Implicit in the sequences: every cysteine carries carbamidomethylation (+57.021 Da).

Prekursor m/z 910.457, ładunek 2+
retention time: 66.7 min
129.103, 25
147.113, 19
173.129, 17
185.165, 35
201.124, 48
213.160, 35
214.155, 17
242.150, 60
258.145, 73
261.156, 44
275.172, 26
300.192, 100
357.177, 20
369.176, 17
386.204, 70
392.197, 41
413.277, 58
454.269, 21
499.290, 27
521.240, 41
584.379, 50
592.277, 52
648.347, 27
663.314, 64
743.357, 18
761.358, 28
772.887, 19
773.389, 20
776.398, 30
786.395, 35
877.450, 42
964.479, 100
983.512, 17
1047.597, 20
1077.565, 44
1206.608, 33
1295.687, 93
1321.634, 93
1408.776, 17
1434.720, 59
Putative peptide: SGIQLDELSTLAAEMNK, near certain
Mods: none | Calculated monoisotopic mass: 1818.9033 Da | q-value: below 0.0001 | Protein match: Pyridoxal phosphate homeostasis protein (GPY51_13965, A0A6L9JT39) | Position in protein: 136-152 | Species: Photorhabdus laumondii | Order not shown by the fragments: S1-I3
Fragment assignments: y1-H2O at 129.10 | y1 at 147.11 | internal LS-CO at 173.13 | internal LS at 201.12 | internal IQ-CO at 214.16 | internal IQ at 242.15 | b3 at 258.15 | y2 at 261.16 | internal QLD at 357.18 | b4-NH3 at 369.18 | b4 at 386.20 | y3 at 392.20 | b5 at 499.29 | y4 at 521.24 | y5 at 592.28 | y6 at 663.31 | b7 at 743.36 | y14-H2O²⁺ at 772.89 | y14-H2O²⁺ 13C at 773.39 | y7 at 776.40 | y8 at 877.45 | y9 at 964.48 | y10 at 1077.57 | y11 at 1206.61 | y12 at 1321.63 | y13 at 1434.72

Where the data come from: Species: Photorhabdus laumondii. Digestion of the proteins employed trypsin. Tandem mass spectra were obtained on Q Exactive.